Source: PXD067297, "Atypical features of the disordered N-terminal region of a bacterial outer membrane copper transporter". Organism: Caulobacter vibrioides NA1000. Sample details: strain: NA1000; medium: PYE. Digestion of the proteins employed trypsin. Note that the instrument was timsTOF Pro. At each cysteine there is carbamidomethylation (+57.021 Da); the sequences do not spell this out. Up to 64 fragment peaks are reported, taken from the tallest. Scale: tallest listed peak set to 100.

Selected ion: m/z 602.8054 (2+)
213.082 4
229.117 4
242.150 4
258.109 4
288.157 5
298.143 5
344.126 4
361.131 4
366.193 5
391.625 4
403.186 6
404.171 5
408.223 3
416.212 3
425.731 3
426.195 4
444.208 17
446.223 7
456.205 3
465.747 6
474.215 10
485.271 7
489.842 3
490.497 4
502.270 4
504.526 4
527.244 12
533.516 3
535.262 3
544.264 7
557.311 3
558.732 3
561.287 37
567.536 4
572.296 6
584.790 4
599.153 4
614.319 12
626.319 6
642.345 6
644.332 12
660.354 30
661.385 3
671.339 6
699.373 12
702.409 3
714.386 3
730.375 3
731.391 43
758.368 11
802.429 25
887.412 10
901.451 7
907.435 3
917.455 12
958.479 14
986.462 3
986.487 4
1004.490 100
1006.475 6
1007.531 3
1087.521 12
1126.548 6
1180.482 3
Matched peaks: y2-H2O 229.12 | int(AAV) 242.15 | int(DAA) 258.11 | b3 288.16 | y7 2+ 366.19 | b4 403.19 | int(KGEE) 444.21 | a5 446.22 | b5-H2O 456.21 | b5 474.22 | b6-H2O 527.24 | b11-H2O 2+ 535.26 | b11 2+ 544.26 | y5 561.29 | b7-H2O 626.32 | y6-H2O 642.35 | b7 644.33 | y6 660.35 | y7 731.39 | y8 802.43 | y9 917.46 | b10 958.48 | y10-H2O 986.49 | y10 1004.49 | b11 1087.52
Interpretation: SISDAAVKGEEV (99%)
Formula: C50H85N13O21; Monoisotopic mass: 1203.5983 Da; Mass error: -1.7 ppm; Share of listed intensity explained: 67%; Bond coverage: 8 of 11; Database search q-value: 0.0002; Protein: DNA-binding protein HU (CCNA_02416, A0A0H3CAE3); Location: 32-43; Taxon: Caulobacter vibrioides; Neutral mass: 1203.596 Da; Cleavage: one end was not made by the enzyme; Order not fixed by the main ion series: S1-I2, K8-E10